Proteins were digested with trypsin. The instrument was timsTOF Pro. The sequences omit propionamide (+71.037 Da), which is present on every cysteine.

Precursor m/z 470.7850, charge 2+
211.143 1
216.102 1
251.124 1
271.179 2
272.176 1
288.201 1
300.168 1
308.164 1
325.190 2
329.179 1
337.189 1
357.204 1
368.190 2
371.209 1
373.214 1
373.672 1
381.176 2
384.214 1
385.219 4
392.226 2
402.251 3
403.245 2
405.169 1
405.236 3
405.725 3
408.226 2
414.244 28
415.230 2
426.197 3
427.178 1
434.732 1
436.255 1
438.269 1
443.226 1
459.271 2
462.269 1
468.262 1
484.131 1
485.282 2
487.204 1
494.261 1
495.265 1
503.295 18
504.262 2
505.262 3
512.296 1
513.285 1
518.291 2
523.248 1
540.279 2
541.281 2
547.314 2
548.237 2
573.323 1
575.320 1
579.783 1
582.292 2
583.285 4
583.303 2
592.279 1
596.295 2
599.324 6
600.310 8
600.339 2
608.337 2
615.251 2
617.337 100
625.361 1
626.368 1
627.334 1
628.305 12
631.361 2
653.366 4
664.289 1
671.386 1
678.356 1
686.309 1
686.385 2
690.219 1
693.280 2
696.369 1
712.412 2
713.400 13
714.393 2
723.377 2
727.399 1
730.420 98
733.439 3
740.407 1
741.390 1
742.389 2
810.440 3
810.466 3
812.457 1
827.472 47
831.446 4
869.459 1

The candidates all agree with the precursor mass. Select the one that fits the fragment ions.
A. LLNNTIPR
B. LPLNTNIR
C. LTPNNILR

B, which is LPLNTNIR. Number of matched b and y ions: 5 for A, 10 for B and 5 for C.

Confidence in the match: 0.99
Peaks accounted for: y5 617.34; y6 730.42; y7 827.47; y7(2+) 414.24; y4 503.30; y6-NH3 713.40; y5-NH3 600.31; y5-H2O 599.32; b6 653.37; y3-NH3 385.22; y7-NH3(2+) 405.73; y7-NH3 810.44; y7-H2O(2+) 405.24; y3 402.25; internal PLN 325.19; y6-H2O 712.41; internal PLNTN 540.28; y4-H2O 485.28; y2-NH3 271.18; b4 438.27; y5-H2O(2+) 300.17; internal LNTN 443.23; y2 288.20; parent-NH3(2+) 462.27; b2 211.14; y6-NH3(2+) 357.20